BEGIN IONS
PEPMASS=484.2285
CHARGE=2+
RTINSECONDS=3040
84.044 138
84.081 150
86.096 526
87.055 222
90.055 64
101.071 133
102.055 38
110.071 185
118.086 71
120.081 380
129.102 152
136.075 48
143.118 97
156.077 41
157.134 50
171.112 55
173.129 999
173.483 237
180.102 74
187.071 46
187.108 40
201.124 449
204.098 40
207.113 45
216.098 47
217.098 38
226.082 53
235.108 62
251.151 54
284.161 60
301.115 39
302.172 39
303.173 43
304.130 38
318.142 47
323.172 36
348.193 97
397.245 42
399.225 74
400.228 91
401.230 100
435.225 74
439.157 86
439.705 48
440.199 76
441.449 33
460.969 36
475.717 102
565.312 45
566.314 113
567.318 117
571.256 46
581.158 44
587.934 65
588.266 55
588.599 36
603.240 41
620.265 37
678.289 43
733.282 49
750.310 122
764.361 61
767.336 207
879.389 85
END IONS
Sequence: SLFSSQNNA (near certain)
Formula: C40H62N12O16; Mass error: +1.8 ppm; Intensity explained: 59%; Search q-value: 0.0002; From protein: Nuclear pore complex protein Nup98-Nup96 (NUP98, P52948); Protein positions: 100-108; Taxon: Homo sapiens; Order not fixed by the main ion series: S1-L2, S5-Q6
Interpreted peaks: 90.055 is y1, 204.098 is y2, 318.142 is y3, 620.265 is y6, 767.336 is y7, 201.124 is b2, 348.193 is b3, 435.225 is b4, 764.361 is b7, 187.071 is y2-NH3, 301.115 is y3-NH3, 603.240 is y6-NH3, 750.310 is y7-NH3, 173.129 is a2, 475.717 is precursor-NH3++, 207.113 is internal-FS-CO, 216.098 is internal-SQ, 217.098 is internal-FS-H2O, 235.108 is internal-FS, 84.044 is imm(Q-NH3), 86.096 is imm(L/I), 87.055 is imm(N), 101.071 is imm(Q), 120.081 is imm(F)

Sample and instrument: The sample originates from Homo sapiens. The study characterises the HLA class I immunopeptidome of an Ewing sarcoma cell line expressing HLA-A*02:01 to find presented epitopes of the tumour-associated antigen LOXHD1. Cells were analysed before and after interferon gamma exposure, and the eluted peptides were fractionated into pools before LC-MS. Recorded for this sample: run type: fraction series; strain: SK-N-MC expressing HLA-A*02:01; material: cells; health: Ewing sarcoma; treatment: interferon gamma; dose: 100 IU/mL; time: 24 h; extract: HLA class I peptides (bb7.2 immunoprecipitation); fraction: 4. The samples were not digested with a protease. The fragmentation method was HCD, and the measurements were made on Orbitrap Fusion.